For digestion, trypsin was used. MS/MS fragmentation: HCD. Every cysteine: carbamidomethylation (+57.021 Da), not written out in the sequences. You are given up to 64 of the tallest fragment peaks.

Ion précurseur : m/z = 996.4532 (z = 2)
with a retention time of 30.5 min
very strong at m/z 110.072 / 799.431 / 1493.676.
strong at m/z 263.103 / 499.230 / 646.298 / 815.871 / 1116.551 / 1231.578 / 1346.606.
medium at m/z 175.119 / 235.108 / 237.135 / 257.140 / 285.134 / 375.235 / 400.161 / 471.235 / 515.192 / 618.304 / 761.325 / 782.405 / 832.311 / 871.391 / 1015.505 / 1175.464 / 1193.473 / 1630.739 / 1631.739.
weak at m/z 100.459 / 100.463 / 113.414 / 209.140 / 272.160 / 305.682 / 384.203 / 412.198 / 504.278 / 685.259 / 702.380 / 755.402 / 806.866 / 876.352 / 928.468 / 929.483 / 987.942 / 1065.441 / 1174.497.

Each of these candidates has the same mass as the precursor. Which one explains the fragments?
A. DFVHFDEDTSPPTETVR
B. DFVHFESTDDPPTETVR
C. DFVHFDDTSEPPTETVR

Pick C, DFVHFDDTSEPPTETVR. Totals of matched b and y ions: 15 for A, 13 for B and 19 for C.

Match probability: 0.99
Labelled peaks:
mz,ion
175.119,y1
375.235,y3
504.278,y4
702.380,y6
799.431,y7
928.468,y8
1015.505,y9
1116.551,y10
1231.578,y11
1346.606,y12
1493.676,y13
1630.739,y14
815.871,y14++
263.103,b2
499.230,b4
646.298,b5
761.325,b6
876.352,b7
1193.473,b10
782.405,y7-NH3
806.866,y14-H2O++
1175.464,b10-H2O
235.108,a2
471.235,a4
618.304,a5
987.942,precursor-NH3++
209.140,VH-CO internal
237.135,VH internal
257.140,HF-CO internal
285.134,HF internal
384.203,FVH internal
400.161,HFD internal
515.192,HFDD internal
110.072,imm. H
1631.739,y14 iso1